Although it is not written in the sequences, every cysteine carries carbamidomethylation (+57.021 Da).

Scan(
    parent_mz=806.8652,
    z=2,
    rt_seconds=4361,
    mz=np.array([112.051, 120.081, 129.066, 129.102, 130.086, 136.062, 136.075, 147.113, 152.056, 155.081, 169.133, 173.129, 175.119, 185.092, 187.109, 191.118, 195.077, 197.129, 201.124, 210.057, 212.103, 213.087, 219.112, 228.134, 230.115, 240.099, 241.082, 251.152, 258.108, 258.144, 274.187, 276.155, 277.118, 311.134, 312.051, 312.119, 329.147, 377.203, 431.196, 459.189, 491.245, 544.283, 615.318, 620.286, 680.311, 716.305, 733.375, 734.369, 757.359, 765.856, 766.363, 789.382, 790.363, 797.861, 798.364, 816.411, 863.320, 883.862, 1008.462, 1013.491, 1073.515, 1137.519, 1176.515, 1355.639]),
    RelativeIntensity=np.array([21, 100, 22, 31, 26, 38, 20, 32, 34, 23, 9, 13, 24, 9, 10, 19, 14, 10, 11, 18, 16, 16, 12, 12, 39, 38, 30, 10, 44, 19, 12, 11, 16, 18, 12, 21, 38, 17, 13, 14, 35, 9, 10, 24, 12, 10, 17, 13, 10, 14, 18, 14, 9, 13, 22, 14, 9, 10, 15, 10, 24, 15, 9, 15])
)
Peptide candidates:
#1 QEAFEQM(ox)LENTEK (confidence 0.99)
Modified residues: oxidation on M7
Monoisotopic mass: 1611.7087 Da
Mass error: +4.5 ppm
Protein match: Protein MAK16 homolog (C16A3.6, Q18035)
Protein's organism: Caenorhabditis elegans
Measured neutral mass: 1611.716 Da
Order not fixed by the main ion series: Q1-E2, Q6-M7
Interpreted peaks:
- 147.113: y1
- 276.155: y2
- 377.203: y3
- 491.245: y4
- 620.286: y5
- 733.375: y6
- 1008.462: y8
- 1137.519: y9
- 1355.639: y11
- 258.108: b2
- 329.147: b3
- 129.102: y1-H2O
- 130.086: y1-NH3
- 258.144: y2-H2O
- 816.411: y7-CH4SO
- 1073.515: y9-CH4SO
- 240.099: b2-H2O
- 241.082: b2-NH3
- 311.134: b3-H2O
- 312.119: b3-NH3
- 459.189: b4-NH3
- 863.320: b7-NH3
- 230.115: a2
- 797.861: precursor-H2O^2+
- 191.118: internal AF-CO
- 219.112: internal AF
- 277.118: internal FE
- 120.081: imm(F)
- 798.364: precursor-H2O^2+ 13C

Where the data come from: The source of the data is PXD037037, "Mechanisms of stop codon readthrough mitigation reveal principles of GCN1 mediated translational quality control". The study covers Caenorhabditis elegans and Homo sapiens. Enzymatic digestion was performed using trypsin. Fragment spectra were generated by HCD and measured on Q Exactive HF.